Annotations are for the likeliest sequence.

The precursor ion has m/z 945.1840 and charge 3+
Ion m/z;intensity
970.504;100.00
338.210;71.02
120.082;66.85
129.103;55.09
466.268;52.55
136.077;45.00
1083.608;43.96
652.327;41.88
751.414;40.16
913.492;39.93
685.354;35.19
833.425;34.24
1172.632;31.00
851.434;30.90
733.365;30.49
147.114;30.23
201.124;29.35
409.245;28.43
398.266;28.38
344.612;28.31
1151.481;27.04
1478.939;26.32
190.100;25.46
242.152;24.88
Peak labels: no ion series assigned
Possible peptides: unknown

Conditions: The sample originates from Saccharomyces cerevisiae. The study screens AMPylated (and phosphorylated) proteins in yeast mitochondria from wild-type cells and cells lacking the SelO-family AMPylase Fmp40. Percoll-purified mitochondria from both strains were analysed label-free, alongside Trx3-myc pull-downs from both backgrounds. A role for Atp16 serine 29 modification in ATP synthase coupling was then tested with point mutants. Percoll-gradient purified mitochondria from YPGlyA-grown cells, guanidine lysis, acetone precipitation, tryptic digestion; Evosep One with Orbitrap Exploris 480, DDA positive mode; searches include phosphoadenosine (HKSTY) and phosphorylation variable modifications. Sample details: material: mitochondria; genotype: fmp40 deletion; method: Orbitrap Exploris 480, DDA positive mode. Peptides were generated by digestion with trypsin. The peptide ions were fragmented by HCD.